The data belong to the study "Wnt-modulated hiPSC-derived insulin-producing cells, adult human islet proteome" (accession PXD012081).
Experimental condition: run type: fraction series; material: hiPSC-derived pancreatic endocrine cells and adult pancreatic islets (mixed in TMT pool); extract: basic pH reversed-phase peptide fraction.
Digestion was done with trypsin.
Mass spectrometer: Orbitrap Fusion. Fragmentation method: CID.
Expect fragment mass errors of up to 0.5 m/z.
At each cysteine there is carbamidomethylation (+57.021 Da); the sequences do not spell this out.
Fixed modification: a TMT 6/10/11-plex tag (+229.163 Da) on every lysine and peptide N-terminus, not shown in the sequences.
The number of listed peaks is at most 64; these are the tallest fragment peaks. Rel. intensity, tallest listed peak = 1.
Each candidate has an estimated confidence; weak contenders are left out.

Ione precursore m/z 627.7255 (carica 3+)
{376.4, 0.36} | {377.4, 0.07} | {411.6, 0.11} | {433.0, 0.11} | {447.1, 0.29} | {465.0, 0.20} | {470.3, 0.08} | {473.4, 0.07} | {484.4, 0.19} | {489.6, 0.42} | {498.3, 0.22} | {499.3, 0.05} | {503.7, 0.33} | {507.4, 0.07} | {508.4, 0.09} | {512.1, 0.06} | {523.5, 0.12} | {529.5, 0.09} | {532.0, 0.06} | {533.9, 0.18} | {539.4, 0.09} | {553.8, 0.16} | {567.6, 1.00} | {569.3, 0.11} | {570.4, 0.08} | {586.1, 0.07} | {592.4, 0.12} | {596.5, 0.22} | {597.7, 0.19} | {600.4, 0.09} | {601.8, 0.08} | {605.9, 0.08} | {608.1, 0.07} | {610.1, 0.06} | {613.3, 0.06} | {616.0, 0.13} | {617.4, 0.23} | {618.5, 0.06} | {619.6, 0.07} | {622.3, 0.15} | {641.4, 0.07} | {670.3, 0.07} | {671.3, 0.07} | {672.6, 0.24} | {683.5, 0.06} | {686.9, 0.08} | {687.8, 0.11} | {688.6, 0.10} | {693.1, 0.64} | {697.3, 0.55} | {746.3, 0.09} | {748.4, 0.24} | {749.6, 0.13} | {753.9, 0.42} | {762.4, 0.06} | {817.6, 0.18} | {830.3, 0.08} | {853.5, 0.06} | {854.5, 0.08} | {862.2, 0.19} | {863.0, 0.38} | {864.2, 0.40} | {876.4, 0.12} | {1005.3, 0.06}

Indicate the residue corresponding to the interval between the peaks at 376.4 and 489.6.
The step is 113.2; leucine or isoleucine (L/I) has residue mass 113.1 and matches it.

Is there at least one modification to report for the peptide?
No, there is none to report.

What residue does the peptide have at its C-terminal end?
Lysine, i.e. K.

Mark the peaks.
376.4 y1+ +K, 489.6 y2+ +L, 617.4 y3+ +Q, 748.4 y4+ +M, 876.4 y5+ +Q, 411.6 b3++ +KFS, 447.1 b4++ +A, 503.7 b5++ +I, 567.6 b6++ +Q, 697.3 b8++ +MQ, 753.9 b9++ +L, 600.4 y3-NH3+, 377.4 y1+ isotope, 618.5 y3+ isotope

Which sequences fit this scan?
* KFSAIQMQLK (confident)

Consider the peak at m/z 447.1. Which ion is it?
m/z 447.1: b4++, the first 4 residues (KFSA), charge 2+.